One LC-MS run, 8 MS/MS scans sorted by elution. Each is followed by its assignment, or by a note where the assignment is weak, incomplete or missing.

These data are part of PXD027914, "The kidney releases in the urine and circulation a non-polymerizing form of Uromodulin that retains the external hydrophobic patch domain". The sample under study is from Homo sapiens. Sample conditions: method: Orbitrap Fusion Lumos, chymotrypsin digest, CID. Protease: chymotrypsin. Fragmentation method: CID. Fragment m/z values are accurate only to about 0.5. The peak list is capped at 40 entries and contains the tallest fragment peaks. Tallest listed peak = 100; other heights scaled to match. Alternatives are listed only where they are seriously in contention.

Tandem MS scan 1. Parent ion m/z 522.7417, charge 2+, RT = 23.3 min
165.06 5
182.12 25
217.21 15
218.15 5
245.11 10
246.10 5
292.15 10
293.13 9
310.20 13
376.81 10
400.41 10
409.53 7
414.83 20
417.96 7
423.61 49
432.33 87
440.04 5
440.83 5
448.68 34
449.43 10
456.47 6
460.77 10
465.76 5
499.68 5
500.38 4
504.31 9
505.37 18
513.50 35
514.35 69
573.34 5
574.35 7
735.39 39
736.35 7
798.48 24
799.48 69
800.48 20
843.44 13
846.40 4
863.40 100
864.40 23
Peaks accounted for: {"182.12": "y1 +Y", "310.20": "y2 +Q", "843.44": "y6", "735.39": "b6", "863.40": "b7 +Q", "432.33": "b7 2+", "165.06": "y1-NH3", "292.15": "y2-H2O", "504.31": "b4-NH3", "846.40": "b7-NH3", "513.50": "p-H2O 2+", "736.35": "b6 13C", "864.40": "b7 13C"}
Suggested sequence: SNYRDVQY
Chance of being right: 0.99
PTMs: none

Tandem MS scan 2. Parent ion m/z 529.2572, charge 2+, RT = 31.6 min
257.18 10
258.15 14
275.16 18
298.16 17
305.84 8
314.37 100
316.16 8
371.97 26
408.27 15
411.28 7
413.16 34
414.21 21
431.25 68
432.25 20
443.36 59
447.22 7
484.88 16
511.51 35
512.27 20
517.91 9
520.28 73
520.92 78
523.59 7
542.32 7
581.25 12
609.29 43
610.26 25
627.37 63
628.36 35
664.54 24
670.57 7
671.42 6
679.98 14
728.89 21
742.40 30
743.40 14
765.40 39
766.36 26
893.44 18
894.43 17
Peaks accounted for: {"275.16": "y2 +QQ", "431.25": "y3 +R", "627.37": "y5 +PV", "314.37": "y5 2+", "742.40": "y6 +D", "371.97": "y6 2+", "316.16": "b2 +EW", "257.18": "y2-H2O", "258.15": "y2-NH3", "298.16": "b2-H2O", "609.29": "b5-H2O", "765.40": "b6-H2O", "893.44": "b7-H2O", "447.22": "b7-H2O 2+", "413.16": "b3-H2O or y3-H2O", "520.28": "p-H2O 2+", "432.25": "y3 13C", "743.40": "y6 13C"}
Suggested sequence: EWDPVRQQ
Chance of being right: 0.99
PTMs: none

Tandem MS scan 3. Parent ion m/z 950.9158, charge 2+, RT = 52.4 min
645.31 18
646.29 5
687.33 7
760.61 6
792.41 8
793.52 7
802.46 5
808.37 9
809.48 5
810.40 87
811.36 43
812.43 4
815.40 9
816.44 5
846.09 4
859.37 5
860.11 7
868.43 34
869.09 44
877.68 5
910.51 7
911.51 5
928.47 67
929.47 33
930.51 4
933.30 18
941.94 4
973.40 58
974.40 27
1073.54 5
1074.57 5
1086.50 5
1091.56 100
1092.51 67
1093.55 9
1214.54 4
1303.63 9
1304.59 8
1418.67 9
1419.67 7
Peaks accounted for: {"810.40": "y7", "973.40": "y8 +Y", "1086.50": "y9 +I", "1214.54": "y11 +GA", "687.33": "b5", "815.40": "b7 +GA", "928.47": "b8 +I", "1091.56": "b9 +Y", "1303.63": "b11 +PD", "1418.67": "b12 +N(+0.98)", "868.43": "b15 2+ +TTD", "792.41": "y7-H2O", "910.51": "b8-H2O", "1073.54": "b9-H2O", "941.94": "p-H2O 2+", "811.36": "y7 13C", "816.44": "b7 13C", "929.47": "b8 13C", "974.40": "y8 13C", "1092.51": "b9 13C", "1304.59": "b11 13C", "1419.67": "b12 13C"}
Suggested sequence: YKEHEGAIYPDN(+0.98)TTDF
Chance of being right: 0.95
PTMs: deamidation on N12

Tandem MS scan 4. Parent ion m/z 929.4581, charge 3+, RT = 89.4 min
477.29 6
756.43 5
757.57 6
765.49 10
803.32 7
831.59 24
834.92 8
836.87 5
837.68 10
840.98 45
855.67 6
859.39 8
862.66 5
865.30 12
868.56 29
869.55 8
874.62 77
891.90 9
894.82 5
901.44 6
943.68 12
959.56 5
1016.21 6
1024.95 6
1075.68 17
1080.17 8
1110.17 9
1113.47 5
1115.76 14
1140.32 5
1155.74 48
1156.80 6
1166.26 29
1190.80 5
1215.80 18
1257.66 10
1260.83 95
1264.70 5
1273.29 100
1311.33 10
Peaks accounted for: {"477.29": "y4", "901.44": "y7 +YTC(+57.02)", "1113.47": "y9 +PD", "765.49": "y12 2+ +KKC(+57.02)", "959.56": "y15 2+ +C(+57.02)ID", "1080.17": "y17 2+ +QI", "1115.76": "y18 2+ +A", "1166.26": "y19 2+ +T", "1215.80": "y20 2+ +V", "891.90": "y22 3+ +KN(+0.98)", "756.43": "b7", "1257.66": "b11", "757.57": "b13 2+ +KK", "837.68": "b14 2+ +C(+57.02)", "943.68": "b16 2+ +PD", "1024.95": "b17 2+ +Y", "1075.68": "b18 2+ +T", "1155.74": "b19 2+ +C(+57.02)", "1260.83": "b21 2+ +PI", "840.98": "b21 3+", "1311.33": "b22 2+ +T", "874.62": "b22 3+", "1273.29": "y21 2+ or y10"}
Suggested sequence: LKN(+0.98)VTAQIC(+57.02)IDKKC(+57.02)PDYTC(+57.02)PITF
Chance of being right: 0.80
Other contenders: LKNVTAQ(+0.98)IC(+57.02)IDKKC(+57.02)PDYTC(+57.02)PITF, 0.10
Positional isomers that this scan does not fully resolve.

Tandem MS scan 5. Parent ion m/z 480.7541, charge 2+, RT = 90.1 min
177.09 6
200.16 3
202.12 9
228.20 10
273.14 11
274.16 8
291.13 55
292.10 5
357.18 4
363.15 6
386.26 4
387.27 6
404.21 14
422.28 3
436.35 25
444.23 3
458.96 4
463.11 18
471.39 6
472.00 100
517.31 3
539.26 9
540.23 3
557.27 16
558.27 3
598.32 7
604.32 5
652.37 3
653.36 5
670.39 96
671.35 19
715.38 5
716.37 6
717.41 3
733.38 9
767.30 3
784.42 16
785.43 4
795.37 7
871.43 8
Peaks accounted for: {"177.09": "y2 +SA", "291.13": "y3 +N", "404.21": "y4 +I", "517.31": "y5 +L", "604.32": "y6 +S", "733.38": "y7 +E", "228.20": "b2 +NL", "357.18": "b3 +E", "444.23": "b4 +S", "557.27": "b5 +L", "670.39": "b6 +I", "784.42": "b7 +N", "871.43": "b8 +S", "273.14": "y3-H2O", "386.26": "y4-H2O", "387.27": "y4-NH3", "715.38": "y7-H2O", "716.37": "y7-NH3", "539.26": "b5-H2O", "652.37": "b6-H2O", "653.36": "b6-NH3", "767.30": "b7-NH3", "200.16": "a2", "472.00": "p-H2O 2+", "558.27": "b5 13C", "671.35": "b6 13C", "717.41": "y7-NH3 13C", "785.43": "b7 13C"}
Suggested sequence: NLESLINSA
Chance of being right: 0.99
PTMs: none

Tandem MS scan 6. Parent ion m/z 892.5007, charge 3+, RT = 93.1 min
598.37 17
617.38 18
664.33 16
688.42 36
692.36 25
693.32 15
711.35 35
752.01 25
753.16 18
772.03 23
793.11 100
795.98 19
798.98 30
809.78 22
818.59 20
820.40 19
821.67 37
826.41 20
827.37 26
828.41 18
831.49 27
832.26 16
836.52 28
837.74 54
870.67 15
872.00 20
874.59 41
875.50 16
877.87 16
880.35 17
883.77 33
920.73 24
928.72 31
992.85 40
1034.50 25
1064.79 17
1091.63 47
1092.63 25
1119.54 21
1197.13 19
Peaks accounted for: {"692.36": "y7", "820.40": "y8 +K", "1034.50": "y10 +TL", "793.11": "y15 2+", "920.73": "y18 2+ +PSA", "836.52": "b7", "1091.63": "b10 +PSA", "772.03": "b14 2+", "821.67": "b15 2+ +V", "928.72": "b17 2+ +TL", "992.85": "b18 2+ +K", "752.01": "b21 3+ +PGN(+0.98)", "837.74": "b24 3+ +GTV", "818.59": "b7-H2O", "1197.13": "b23-H2O 2+", "872.00": "y17 2+ or b16 2+", "1092.63": "b10 13C"}
Suggested sequence: LRLPEKVPSAPPQEVTLKPGN(+0.98)GTVF
Chance of being right: 0.80

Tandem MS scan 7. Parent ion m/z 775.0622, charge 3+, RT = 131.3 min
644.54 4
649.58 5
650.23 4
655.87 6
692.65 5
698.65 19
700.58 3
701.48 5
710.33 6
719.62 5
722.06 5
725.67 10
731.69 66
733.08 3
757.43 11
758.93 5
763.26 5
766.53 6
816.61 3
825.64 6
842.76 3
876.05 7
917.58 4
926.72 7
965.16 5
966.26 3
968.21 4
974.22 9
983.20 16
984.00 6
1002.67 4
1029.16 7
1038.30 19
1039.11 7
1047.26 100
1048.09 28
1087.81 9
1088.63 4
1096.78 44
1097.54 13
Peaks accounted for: {"968.21": "y18 2+", "876.05": "b17 2+", "983.20": "b19 2+ +TL", "1047.26": "b20 2+ +Q", "1096.78": "b21 2+ +V", "974.22": "b19-H2O 2+", "1038.30": "b20-H2O 2+", "1087.81": "b21-H2O 2+"}
Suggested sequence: STEASTGNMVISKLN(+0.98)DTTLQVL
Chance of being right: 0.55
Other contenders: STEASTGN(+0.98)MVISKLNDTTLQVL, 0.25
Positional isomers that this scan does not fully resolve.

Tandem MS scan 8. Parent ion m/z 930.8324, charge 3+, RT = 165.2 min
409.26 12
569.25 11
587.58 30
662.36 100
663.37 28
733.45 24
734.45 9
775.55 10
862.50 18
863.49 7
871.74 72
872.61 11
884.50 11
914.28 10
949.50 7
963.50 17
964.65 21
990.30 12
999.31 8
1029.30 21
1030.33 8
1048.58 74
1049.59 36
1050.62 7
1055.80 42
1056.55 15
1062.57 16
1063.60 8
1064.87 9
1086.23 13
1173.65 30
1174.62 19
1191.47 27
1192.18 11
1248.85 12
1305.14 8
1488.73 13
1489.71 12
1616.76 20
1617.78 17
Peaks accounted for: {"409.26": "y3 +ARY", "662.36": "y6 +PGV", "775.55": "y7 +L", "862.50": "y8 +S", "963.50": "y9 +T", "1173.65": "y11 +PI", "587.58": "y11 2+", "871.74": "y16 2+", "1029.30": "y19 2+ +TDV", "733.45": "b6", "949.50": "b8 +TD", "1048.58": "b9 +V", "1488.73": "b13", "1616.76": "b14 +Q", "914.28": "b16 2+ +PI", "964.65": "b17 2+ +T", "1064.87": "b19 2+ +SL", "1191.47": "b22 2+ +PGV", "1305.14": "b24 2+ +AR", "999.31": "b18-H2O 2+", "1055.80": "b19-H2O 2+", "663.37": "y6 13C", "734.45": "b6 13C", "863.49": "y8 13C", "1049.59": "b9 13C", "1174.62": "y11 13C", "1489.71": "b13 13C", "1617.78": "b14 13C"}
Suggested sequence: IYPIFVTDVPDDIQPITSLPGVARY at M+1
Chance of being right: 0.90
PTMs: none